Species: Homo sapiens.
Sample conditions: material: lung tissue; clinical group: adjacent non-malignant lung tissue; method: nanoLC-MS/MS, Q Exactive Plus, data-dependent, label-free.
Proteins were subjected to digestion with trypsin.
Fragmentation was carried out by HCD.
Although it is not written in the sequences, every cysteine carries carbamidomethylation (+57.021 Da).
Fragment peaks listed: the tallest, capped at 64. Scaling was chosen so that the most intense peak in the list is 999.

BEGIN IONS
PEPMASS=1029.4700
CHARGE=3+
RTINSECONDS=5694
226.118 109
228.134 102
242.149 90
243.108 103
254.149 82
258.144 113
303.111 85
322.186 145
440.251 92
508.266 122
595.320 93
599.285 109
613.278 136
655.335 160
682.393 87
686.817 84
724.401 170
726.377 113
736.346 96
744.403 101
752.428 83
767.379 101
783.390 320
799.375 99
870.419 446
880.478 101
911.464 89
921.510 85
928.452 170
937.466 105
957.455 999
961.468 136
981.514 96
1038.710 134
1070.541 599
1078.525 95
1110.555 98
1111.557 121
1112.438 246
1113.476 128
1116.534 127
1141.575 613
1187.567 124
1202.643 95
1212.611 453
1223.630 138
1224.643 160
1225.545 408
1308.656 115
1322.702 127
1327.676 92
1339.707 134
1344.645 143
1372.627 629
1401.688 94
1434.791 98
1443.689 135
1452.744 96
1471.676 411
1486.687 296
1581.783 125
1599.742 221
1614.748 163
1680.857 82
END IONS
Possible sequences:
- FSTFDRDQDLFVQNCAALSSGAFWFR as its M+1 isotope [probable]
Mods: only the fixed ones
Elemental formula: C140H197N37O41S
Calculated monoisotopic mass: 3084.4188 Da
Backbone bonds with an ion: 14 of 25
Protein: Microfibril-associated glycoprotein 4 (MFAP4, P55083)
Species: Homo sapiens
Neutral mass: 3085.388 Da (M+1 peak)
Peak labels: 322.186 y2, 508.266 y3, 655.335 y4, 726.377 y5, 783.390 y6, 870.419 y7, 957.455 y8, 1070.541 y9, 1141.575 y10, 1212.611 y11, 1486.687 y13, 1614.748 y14, 1225.545 b10, 613.278 b10(2+), 1372.627 b11, 686.817 b11(2+), 1471.676 b12, 736.346 b12(2+), 1599.742 b13, 799.375 y14-NH3(2+), 1443.689 a12, 228.134 int(VQ), 243.108 int(QN), 303.111 int(CAA)